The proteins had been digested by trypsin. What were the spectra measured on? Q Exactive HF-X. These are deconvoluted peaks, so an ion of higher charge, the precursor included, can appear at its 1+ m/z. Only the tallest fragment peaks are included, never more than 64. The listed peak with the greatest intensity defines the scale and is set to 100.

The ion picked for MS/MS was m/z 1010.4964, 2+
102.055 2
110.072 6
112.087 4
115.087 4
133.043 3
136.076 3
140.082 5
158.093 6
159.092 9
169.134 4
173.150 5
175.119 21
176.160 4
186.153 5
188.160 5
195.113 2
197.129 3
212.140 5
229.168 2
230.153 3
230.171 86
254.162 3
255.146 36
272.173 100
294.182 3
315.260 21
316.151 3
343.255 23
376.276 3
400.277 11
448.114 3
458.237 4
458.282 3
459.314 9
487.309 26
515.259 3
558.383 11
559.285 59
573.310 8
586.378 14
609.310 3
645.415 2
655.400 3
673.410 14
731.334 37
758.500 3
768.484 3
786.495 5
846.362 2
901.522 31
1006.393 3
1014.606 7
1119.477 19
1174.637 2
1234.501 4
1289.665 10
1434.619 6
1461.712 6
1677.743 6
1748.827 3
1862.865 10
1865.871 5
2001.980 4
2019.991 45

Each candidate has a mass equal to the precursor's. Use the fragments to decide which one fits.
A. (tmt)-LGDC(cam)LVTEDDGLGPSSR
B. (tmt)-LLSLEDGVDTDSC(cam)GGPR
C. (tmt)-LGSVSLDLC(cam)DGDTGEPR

C
A count of matched b and y ions gives 4 for A, 5 for B and 23 for C.

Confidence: 0.99
Peak assignments: 175.119: y1 | 272.173: y2 | 458.237: y4 | 559.285: y5 | 731.334: y7 | 846.362: y8 | 1006.393: y9 | 1119.477: y10 | 1234.501: y11 | 1434.619: y13 | 1677.743: y16 | 343.255: b1 | 400.277: b2 | 487.309: b3 | 586.378: b4 | 673.410: b5 | 786.495: b6 | 901.522: b7 | 1014.606: b8 | 1174.637: b9 | 1289.665: b10 | 1461.712: b12 | 1748.827: b15 | 158.093: y1-NH3 | 254.162: y2-H2O | 255.146: y2-NH3 | 655.400: b5-H2O | 768.484: b6-H2O | 315.260: a1 | 459.314: a3 | 558.383: a4 | 645.415: a5 | 758.500: a6 | 2019.991: precursor | 316.151: int(SLD) | 448.114: int(C(cam)DGD) | 102.055: Imm-E | 112.087: Imm-R-NH3 | 133.043: Imm-C(cam) | 230.171: cleaved tag